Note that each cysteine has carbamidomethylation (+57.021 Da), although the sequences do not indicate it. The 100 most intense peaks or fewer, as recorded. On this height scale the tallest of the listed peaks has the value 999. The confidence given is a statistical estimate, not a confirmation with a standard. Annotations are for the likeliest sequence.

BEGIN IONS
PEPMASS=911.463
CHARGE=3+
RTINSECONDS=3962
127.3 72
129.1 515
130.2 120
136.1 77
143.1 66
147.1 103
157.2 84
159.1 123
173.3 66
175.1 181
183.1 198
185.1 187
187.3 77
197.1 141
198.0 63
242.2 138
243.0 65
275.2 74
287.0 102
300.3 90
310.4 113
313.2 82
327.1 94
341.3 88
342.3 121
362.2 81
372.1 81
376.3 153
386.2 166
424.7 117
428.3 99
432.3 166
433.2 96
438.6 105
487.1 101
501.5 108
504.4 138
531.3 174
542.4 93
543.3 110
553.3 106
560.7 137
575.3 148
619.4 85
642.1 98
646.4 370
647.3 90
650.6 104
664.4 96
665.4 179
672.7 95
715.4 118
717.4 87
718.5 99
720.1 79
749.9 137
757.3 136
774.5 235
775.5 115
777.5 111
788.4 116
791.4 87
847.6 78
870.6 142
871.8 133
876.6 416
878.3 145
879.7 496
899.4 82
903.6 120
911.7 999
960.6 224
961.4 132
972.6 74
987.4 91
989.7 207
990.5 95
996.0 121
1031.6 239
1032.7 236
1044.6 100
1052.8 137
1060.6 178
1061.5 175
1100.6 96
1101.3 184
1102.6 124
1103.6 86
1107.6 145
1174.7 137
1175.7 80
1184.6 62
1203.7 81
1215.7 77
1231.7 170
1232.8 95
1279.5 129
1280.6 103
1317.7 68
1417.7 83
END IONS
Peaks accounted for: 147.1 [y1 +K]; 275.2 [y3 +GA]; 376.3 [y4 +T]; 504.4 [y5 +Q]; 575.3 [y6 +A]; 646.4 [y7 +A]; 774.5 [y8 +Q]; 960.6 [y9 +W]; 1031.6 [y10 +A]; 1102.6 [y11 +A]; 1317.7 [y14 +GSA]; 386.2 [b3 +TQR]; 664.4 [b5 +YD]; 777.5 [b6 +L]; 876.6 [b7 +V]; 989.7 [b8 +I]; 1060.6 [b9 +A]; 1174.7 [b11 +GG]; 1231.7 [b12 +G]; 129.1 [y1-H2O]; 972.6 [b8-NH3]; 1203.7 [a12]; 136.1 [Imm-Y]; 159.1 [Imm-W]; 775.5 [y8 iso1]; 961.4 [y9 iso1]; 990.5 [b8 iso1]; 1103.6 [y11 iso1]; 1175.7 [b11 iso1]; 1232.8 [b12 iso1]
Candidates:
1) TQRYDLVIAGGGPSGSAAAWQAAQTGAK (prob. 99%)
Backbone bonds with an ion: 19 of 27 | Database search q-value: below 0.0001 | Observed mass: 2731.367 Da | Order not shown by the fragments: T1-R3, Y4-D5, P13-S14, G15-A17, G26-A27

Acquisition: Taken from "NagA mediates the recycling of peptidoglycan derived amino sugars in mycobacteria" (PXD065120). The sample analysed here came from Mycolicibacterium smegmatis. Recorded for this sample: material: whole cells; medium: Middlebrook 7H9; time: mid-exponential phase (OD600 0.8); genotype: wild type. Proteins were cut into peptides with trypsin. The experiment used Orbitrap Fusion as its mass spectrometer. Fragments were measured at unit resolution, so match them within 0.5 m/z.